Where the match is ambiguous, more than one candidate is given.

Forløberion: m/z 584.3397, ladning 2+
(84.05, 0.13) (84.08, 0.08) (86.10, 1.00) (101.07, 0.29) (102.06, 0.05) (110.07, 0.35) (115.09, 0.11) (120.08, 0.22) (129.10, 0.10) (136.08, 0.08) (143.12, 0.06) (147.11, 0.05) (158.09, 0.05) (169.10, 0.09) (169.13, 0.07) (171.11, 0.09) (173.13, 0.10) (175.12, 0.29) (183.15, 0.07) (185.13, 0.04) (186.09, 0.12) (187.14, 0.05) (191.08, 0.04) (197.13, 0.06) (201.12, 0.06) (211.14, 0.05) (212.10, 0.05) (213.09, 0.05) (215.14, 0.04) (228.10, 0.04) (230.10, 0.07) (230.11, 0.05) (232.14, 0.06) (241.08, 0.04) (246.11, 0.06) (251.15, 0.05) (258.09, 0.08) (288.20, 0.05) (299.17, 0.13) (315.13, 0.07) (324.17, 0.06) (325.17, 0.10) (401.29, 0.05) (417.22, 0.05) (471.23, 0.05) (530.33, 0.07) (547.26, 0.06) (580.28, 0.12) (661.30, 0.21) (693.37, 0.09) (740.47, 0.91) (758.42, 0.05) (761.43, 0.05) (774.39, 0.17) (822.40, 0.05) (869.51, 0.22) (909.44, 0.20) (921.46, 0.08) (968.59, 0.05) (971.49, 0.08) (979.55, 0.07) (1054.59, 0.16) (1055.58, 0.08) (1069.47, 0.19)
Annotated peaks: y1 at 175.12, y2 at 288.20, y3 at 401.29, y4 at 530.33, y6 at 740.47, y7 at 869.51, y9 at 1054.59, b2 at 171.11, b3 at 299.17, y1-NH3 at 158.09, y8-H2O at 979.55, a2 at 143.12, internal-PI-CO at 183.15, internal-GQ at 186.09, internal-PI at 211.14, internal-GQE at 315.13, imm E-H2O at 84.05, imm L/I at 86.10, imm Q at 101.07, imm E at 102.06
ID: IGQEPIELLR
Confidence in the match: 99%
Modified residues: none
Molecular formula: C52H90N14O16
Matched intensity: 51%
Bond coverage: 8 of 9
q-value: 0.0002
Source protein: Chromosome-partitioning protein Spo0J (spo0C, A0ABY3ZF15)
Organism: Streptomyces rimosus
Precursor neutral mass: 1166.665 Da
Order not shown by the fragments: P5-I6

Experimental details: The sample is from Streptomyces rimosus subsp. rimosus. The sample: material: cells. Enzyme: trypsin. Recorded on Q Exactive HF. Processing: isotope clusters collapsed and converted to charge 1; other peaks left as measured.